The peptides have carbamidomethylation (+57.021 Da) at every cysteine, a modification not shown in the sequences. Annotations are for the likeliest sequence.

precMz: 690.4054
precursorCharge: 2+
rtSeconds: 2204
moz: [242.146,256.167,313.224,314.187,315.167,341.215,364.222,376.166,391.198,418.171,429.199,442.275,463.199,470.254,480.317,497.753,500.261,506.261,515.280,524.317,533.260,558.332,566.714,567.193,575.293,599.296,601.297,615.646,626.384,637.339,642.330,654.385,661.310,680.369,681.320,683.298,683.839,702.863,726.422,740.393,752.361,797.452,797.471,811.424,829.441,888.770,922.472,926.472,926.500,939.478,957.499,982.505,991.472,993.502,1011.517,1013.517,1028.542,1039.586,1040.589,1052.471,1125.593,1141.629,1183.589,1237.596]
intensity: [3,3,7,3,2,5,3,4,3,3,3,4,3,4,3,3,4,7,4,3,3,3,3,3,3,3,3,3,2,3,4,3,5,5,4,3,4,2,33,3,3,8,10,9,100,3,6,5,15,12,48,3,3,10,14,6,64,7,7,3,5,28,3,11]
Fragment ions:
| m/z | ion |
|---|---|
| 242.146 | b3 |
| 313.224 | a4 |
| 341.215 | b4 |
| 558.332 | y5 |
| 626.384 | a7 |
| 654.385 | b7 |
| 726.422 | y7 |
| 797.471 | y8 |
| 926.500 | y9 |
| 1039.586 | y10 |
| 1040.589 | y10 isotope |
Proposed peptide: IAGVLQ(deam)APAAQLAR
Match confidence: 70%
Other contenders: none close
Observed mass: 1378.796 Da

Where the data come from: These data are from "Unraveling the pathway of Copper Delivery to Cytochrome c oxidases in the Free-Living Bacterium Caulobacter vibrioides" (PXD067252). Organism of origin: Caulobacter vibrioides NA1000. Washed cell pellets lysed by pressure disruption with 0.01% SDS; FASP with DTT/iodoacetamide and overnight trypsin digestion; nanoElute C18 25 cm nano-LC coupled to timsTOF Pro, DDA-PASEF, Mascot search. Sample details: strain: NA1000; material: whole cells. Digested with trypsin. Instrument: timsTOF Pro.